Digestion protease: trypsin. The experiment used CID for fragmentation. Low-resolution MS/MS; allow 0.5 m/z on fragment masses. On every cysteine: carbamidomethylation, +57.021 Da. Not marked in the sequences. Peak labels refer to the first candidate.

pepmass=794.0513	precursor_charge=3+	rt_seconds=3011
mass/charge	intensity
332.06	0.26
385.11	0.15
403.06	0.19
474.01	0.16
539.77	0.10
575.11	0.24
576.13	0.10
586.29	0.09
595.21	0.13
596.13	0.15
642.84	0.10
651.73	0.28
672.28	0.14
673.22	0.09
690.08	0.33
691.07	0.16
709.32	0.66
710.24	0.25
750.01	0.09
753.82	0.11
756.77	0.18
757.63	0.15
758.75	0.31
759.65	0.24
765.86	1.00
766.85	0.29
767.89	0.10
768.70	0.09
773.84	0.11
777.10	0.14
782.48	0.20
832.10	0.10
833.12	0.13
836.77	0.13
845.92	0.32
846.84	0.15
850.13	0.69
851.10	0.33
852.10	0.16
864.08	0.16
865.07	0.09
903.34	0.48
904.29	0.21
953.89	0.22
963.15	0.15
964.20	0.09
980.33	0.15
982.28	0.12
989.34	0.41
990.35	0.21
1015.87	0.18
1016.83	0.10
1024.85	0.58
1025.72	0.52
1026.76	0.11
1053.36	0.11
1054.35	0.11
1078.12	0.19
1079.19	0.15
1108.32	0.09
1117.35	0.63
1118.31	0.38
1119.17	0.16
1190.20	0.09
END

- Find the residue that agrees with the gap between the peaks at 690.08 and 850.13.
  The step is 160.05; cysteine (C) with carbamidomethylation has residue mass 160.03 and matches it.

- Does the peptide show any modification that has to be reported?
  Nope.

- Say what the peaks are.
  332.06  y3
403.06  y4
474.01  y5
575.11  y6
690.08  y7
850.13  y8
963.15  y9
1078.12  y10
539.77  y10++
596.13  y11++
758.75  y14++
864.08  b7
595.21  b10++
651.73  b11++
709.32  b12++
765.86  b13++
845.92  b14++
903.34  b15++
953.89  b16++
989.34  b17++
1024.85  b18++
1053.36  b19++
1117.35  b20++
385.11  y4-H2O
833.12  y8-NH3
586.29  b10-H2O++
980.33  y18++ or b17-H2O++
576.13  y6 isotope
691.07  y7 isotope
851.10  y8 isotope
865.07  b7 isotope
964.20  y9 isotope
1079.19  y10 isotope

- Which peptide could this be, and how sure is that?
  KYEVQTDPEVLDLCDTAAGQK
Confidence in the match: near certain

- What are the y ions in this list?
  y3, y4, y5, y6, y7, y8, y9, y10, y11 and y14.

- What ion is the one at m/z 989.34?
  Peak m/z 989.34 -> b17++: the first 17 residues (KYEVQTDPEVLDLCDTA), charge 2+.

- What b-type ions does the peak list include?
  b7, b10, b11, b12, b13, b14, b15, b16, b17, b18, b19 and b20.